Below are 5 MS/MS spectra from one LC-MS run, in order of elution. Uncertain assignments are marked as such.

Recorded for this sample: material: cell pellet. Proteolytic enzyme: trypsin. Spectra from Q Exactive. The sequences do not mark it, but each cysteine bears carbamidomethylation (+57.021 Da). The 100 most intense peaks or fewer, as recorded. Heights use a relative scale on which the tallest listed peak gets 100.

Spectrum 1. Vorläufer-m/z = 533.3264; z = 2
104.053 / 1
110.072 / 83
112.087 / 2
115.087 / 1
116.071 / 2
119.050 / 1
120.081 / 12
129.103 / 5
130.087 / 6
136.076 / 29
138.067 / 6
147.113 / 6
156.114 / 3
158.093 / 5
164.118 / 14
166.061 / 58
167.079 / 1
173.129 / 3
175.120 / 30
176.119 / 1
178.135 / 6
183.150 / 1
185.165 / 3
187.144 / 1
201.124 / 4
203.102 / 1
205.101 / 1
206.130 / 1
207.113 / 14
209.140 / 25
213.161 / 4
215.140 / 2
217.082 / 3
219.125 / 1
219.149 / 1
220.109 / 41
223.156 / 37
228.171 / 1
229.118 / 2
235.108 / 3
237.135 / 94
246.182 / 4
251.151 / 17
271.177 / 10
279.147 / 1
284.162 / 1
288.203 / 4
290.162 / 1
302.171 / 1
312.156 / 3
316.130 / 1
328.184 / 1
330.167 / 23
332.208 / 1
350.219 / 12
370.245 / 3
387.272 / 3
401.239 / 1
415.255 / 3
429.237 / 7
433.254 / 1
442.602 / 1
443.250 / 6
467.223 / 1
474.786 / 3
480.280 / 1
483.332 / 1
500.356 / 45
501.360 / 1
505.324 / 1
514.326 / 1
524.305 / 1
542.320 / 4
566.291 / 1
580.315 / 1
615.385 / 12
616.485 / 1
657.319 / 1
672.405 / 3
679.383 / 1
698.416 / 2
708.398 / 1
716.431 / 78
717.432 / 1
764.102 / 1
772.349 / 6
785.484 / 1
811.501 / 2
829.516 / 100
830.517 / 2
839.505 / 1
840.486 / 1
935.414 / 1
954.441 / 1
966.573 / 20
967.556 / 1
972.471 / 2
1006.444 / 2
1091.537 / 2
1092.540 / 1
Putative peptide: VHITDLVLR
Probability correct: 99%
Modified residues: none; Calculated mass: 1064.6342 Da; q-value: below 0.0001; Neutral mass: 1064.638 Da
Marked peaks: 175.120 -> y1; 288.203 -> y2; 387.272 -> y3; 500.356 -> y4; 615.385 -> y5; 716.431 -> y6; 829.516 -> y7; 966.573 -> y8; 237.135 -> b2; 350.219 -> b3; 566.291 -> b5; 679.383 -> b6; 158.093 -> y1-NH3; 271.177 -> y2-NH3; 370.245 -> y3-NH3; 483.332 -> y4-NH3; 698.416 -> y6-H2O; 811.501 -> y7-H2O; 474.786 -> y8-H2O^2; 219.125 -> b2-H2O; 332.208 -> b3-H2O; 433.254 -> b4-H2O; 209.140 -> a2; 185.165 -> int LV-CO; 187.144 -> int IT-CO; 201.124 -> int DL-CO; 213.161 -> int LV; 215.140 -> int IT; 217.082 -> int TD; 223.156 -> int HI-CO; 229.118 -> int DL; 251.151 -> int HI; 312.156 -> int ITD-H2O; 330.167 -> int ITD; 429.237 -> int TDLV; 443.250 -> int ITDL; 467.223 -> int HITD; 110.072 -> imm. H; 112.087 -> imm. R-NH3; 501.360 -> y4 13C; 717.432 -> y6 13C; 830.517 -> y7 13C

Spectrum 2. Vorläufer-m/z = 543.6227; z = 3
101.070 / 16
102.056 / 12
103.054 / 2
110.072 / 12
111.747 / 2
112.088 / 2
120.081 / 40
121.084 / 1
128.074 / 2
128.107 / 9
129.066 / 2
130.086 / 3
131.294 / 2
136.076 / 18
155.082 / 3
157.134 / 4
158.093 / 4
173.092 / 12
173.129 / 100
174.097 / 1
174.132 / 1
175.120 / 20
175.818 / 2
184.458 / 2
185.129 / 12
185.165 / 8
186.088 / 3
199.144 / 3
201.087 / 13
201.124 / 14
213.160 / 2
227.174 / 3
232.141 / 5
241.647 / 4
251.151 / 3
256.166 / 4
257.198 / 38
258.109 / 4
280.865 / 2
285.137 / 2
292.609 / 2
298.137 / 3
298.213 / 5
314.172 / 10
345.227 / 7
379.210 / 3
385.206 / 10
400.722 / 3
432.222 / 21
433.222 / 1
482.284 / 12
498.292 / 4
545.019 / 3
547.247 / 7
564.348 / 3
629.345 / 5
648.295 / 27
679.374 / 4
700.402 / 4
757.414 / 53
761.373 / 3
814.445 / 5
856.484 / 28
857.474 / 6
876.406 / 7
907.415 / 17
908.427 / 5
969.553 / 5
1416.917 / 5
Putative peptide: AEIALLAADLTDQER
Probability correct: 99%
Modified residues: none; Calculated mass: 1627.8417 Da; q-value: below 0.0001; Neutral mass: 1627.846 Da
Marked peaks: 175.120 -> y1; 432.222 -> y3; 547.247 -> y4; 648.295 -> y5; 761.373 -> y6; 876.406 -> y7; 201.087 -> b2; 314.172 -> b3; 385.206 -> b4; 498.292 -> b5; 158.093 -> y1-NH3; 173.092 -> a2; 256.166 -> int LAA; 258.109 -> int AAD; 298.213 -> int IAL; 101.070 -> imm. Q; 102.056 -> imm. E; 112.088 -> imm. R-NH3; 174.097 -> a2 13C; 433.222 -> y3 13C
Likely interfering peptide: TVDSLKGQYDVLVGAFHLGR, 4+, precursor 544.55. Ions: 201.124 -> b2; 232.141 -> y2; 345.227 -> y3; 482.284 -> y4; 757.414 -> y7; 856.484 -> y8

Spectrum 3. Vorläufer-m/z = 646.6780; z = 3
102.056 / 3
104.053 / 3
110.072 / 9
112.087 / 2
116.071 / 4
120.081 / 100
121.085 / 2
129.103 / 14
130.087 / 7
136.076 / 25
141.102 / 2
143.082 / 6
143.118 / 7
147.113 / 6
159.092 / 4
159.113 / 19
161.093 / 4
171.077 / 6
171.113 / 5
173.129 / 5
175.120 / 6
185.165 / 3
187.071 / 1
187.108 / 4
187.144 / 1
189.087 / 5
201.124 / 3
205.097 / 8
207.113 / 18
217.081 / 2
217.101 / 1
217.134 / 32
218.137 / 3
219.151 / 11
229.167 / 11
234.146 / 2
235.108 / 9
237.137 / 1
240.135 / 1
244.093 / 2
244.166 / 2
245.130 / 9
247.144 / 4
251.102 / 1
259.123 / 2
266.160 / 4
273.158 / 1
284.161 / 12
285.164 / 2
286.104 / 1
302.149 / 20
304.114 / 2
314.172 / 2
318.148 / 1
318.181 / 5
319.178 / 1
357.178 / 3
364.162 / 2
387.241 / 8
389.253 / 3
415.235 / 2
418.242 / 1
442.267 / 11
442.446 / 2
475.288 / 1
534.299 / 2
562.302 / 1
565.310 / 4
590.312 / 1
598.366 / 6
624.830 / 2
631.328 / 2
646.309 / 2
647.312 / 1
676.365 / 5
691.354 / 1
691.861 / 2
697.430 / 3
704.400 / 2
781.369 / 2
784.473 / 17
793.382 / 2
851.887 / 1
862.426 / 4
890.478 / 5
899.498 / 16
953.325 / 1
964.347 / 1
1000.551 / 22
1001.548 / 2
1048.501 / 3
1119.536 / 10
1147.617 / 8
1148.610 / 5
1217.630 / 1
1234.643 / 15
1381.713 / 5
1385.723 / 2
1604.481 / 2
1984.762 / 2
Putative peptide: AAPFGIFSFTDSVRPPTK
Probability correct: 99%
Modified residues: none; Calculated mass: 1937.0047 Da; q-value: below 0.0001; Neutral mass: 1937.012 Da
Marked peaks: 147.113 -> y1; 442.267 -> y4; 598.366 -> y5; 697.430 -> y6; 784.473 -> y7; 899.498 -> y8; 1000.551 -> y9; 1147.617 -> y10; 1234.643 -> y11; 1381.713 -> y12; 691.354 -> y12^2; 143.082 -> b2; 240.135 -> b3; 129.103 -> y1-H2O; 130.087 -> y1-NH3; 116.071 -> y2-NH3^2; 565.310 -> y10-H2O^2; 1217.630 -> y11-NH3; 286.104 -> int TDS-H2O; 302.149 -> int PFG; 304.114 -> int TDS; 318.181 -> int FGI; 415.235 -> int PFGI; 562.302 -> int PFGIF; 112.087 -> imm. R-NH3; 120.081 -> imm. F; 121.085 -> imm. F 13C; 1001.548 -> y9 13C; 1148.610 -> y10 13C
Likely interfering peptide: VFSVSTDSEFVHKAWADATDTIR, 4+, precursor 646.32. Ions: 175.120 -> y1; 247.144 -> b2; 389.253 -> y3; 676.365 -> y6; 862.426 -> y8; 1048.501 -> y9

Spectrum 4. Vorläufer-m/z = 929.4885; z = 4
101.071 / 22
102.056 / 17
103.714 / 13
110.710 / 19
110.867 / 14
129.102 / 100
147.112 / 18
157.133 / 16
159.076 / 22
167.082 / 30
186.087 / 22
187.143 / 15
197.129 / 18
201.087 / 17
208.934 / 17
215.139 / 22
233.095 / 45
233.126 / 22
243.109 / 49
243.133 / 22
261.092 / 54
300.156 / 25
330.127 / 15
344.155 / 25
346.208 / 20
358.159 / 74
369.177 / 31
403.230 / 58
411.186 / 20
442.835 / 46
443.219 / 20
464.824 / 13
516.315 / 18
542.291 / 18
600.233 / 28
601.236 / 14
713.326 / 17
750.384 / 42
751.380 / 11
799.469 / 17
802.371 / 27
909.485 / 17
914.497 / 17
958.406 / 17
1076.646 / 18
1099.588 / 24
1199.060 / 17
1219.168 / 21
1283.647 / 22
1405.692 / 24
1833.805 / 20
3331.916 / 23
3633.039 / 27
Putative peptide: EMLEDIAILTGGQVVAEELGIKLENADISM(+15.99)LGQAK
Probability correct: 60%
Neutral mass: 3713.925 Da
Marked peaks: 147.112 -> y1; 346.208 -> y3; 403.230 -> y4; 516.315 -> y5; 750.384 -> y7; 1405.692 -> y13; 261.092 -> b2; 802.371 -> b7; 129.102 -> y1-H2O; 799.469 -> y8-CH4SO; 914.497 -> y9-CH4SO; 600.233 -> b5-H2O; 713.326 -> b6-H2O; 102.056 -> a1; 233.095 -> a2; 243.109 -> int GGQ; 300.156 -> int DIA; 330.127 -> int AEE; 344.155 -> int TGGQ; 358.159 -> int LED; 101.071 -> imm. Q; 601.236 -> b5-H2O 13C

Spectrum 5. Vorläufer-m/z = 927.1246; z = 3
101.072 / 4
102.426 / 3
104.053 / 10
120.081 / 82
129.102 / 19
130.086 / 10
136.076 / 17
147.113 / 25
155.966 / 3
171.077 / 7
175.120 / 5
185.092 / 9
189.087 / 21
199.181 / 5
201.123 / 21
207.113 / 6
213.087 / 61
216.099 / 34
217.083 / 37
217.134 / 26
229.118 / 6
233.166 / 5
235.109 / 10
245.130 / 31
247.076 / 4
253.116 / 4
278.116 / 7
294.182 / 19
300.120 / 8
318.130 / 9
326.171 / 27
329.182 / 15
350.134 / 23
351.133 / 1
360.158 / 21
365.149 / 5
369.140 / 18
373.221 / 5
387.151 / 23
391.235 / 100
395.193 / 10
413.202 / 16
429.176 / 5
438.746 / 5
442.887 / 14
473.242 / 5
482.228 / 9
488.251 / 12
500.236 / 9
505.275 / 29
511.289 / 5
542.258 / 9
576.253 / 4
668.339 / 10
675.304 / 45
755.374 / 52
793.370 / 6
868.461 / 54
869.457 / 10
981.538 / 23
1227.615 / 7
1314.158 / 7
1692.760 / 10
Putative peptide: SETSISQLFPDLSFDMLLSYNPFK
Probability correct: 90%
Modified residues: none; Calculated mass: 2778.3462 Da; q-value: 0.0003; Neutral mass: 2778.352 Da
Marked peaks: 147.113 -> y1; 294.182 -> y2; 391.235 -> y3; 505.275 -> y4; 668.339 -> y5; 755.374 -> y6; 868.461 -> y7; 981.538 -> y8; 1227.615 -> y10; 217.083 -> b2; 318.130 -> b3; 129.102 -> y1-H2O; 130.086 -> y1-NH3; 373.221 -> y3-H2O; 488.251 -> y4-NH3; 300.120 -> b3-H2O; 387.151 -> b4-H2O; 500.236 -> b5-H2O; 189.087 -> a2; 185.092 -> int PD-CO; 201.123 -> int SI; 207.113 -> int SF-CO; 213.087 -> int PD; 216.099 -> int SQ; 217.134 -> int FP-CO; 229.118 -> int DL; 235.109 -> int SF; 245.130 -> int FP; 247.076 -> int DM; 278.116 -> int YN; 326.171 -> int PDL; 329.182 -> int ISQ; 350.134 -> int SFD; 360.158 -> int FPD; 365.149 -> int SYN; 413.202 -> int PDLS; 473.242 -> int LFPD; 675.304 -> int PDLSFD; 101.072 -> imm. Q; 104.053 -> imm. M; 120.081 -> imm. F; 136.076 -> imm. Y; 869.457 -> y7 13C